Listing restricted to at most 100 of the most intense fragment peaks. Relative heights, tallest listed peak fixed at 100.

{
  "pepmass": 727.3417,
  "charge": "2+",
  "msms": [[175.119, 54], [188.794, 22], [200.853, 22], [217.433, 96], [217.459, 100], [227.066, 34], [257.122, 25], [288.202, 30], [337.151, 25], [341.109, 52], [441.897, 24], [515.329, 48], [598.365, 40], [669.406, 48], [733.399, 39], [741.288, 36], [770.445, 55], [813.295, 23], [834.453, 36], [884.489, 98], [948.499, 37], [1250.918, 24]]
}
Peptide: EDNFNTAM(+15.99)QVLR
Reliability: 0.99
Calculated monoisotopic mass: 1452.6667 Da | Bond coverage: 6 of 11 | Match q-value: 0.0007 | Protein's organism: Homo sapiens | Stretches of unproven order: E1-F4, A7-M8, Q9-V10
Fragment ions: {"175.119": "y1", "288.202": "y2", "515.329": "y4", "733.399": "y6", "834.453": "y7", "948.499": "y8", "598.365": "y5-CH4SO", "669.406": "y6-CH4SO", "884.489": "y8-CH4SO", "227.066": "b2-H2O", "341.109": "b3-H2O"}

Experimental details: This one is from Homo sapiens. Experimental condition: material: cells; extract: streptavidin pull-down of biotinylated proteins. Digestion was done with trypsin. Analysis was carried out on Q Exactive HF. Fragment m/z values are singly charged equivalents where a charge could be assigned, and as recorded otherwise.